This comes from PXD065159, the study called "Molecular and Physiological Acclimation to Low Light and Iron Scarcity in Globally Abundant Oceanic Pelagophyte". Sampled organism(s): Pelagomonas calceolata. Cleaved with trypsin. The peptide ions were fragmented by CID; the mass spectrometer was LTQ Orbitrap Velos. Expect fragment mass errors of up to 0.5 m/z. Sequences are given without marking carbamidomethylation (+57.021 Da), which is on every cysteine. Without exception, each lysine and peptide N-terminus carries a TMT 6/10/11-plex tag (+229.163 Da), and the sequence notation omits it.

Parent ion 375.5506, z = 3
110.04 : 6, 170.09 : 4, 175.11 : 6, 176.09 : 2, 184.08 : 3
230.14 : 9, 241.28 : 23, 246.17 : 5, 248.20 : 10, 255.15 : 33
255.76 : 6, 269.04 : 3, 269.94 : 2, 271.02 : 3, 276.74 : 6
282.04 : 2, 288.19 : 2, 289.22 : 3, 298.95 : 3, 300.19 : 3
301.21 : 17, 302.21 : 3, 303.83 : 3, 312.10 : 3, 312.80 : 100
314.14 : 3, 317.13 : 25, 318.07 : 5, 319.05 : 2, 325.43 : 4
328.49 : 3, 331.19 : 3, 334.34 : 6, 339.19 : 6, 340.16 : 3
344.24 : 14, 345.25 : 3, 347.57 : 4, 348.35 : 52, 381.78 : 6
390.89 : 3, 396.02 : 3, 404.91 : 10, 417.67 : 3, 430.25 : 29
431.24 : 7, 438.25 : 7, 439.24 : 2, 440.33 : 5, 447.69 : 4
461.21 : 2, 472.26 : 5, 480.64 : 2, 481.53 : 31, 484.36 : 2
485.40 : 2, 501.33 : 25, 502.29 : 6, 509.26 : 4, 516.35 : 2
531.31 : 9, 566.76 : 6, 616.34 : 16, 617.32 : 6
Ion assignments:
y1 +R: 175.11
y2 +A: 246.17
y3 +A: 317.13
y4 +L: 430.25
y5 +A: 501.33
y6 +D: 616.34
b1 +A: 301.21
b3 +AH: 509.26
b3^2: 255.15
b4^2 +D: 312.80
b5^2 +A: 348.35
b6^2 +L: 404.91
a2: 344.24
immonium H: 110.04
y5 isotope: 502.29
y6 isotope: 617.32
First choice: AAHDALAAR (confidence 99%)
Modifications: only the fixed ones
Elemental formula: C45[13C]4H82N15[15N]O14
Monoisotopic mass: 1123.6301 Da
Mass error: -0.1 ppm
Matched intensity: 60%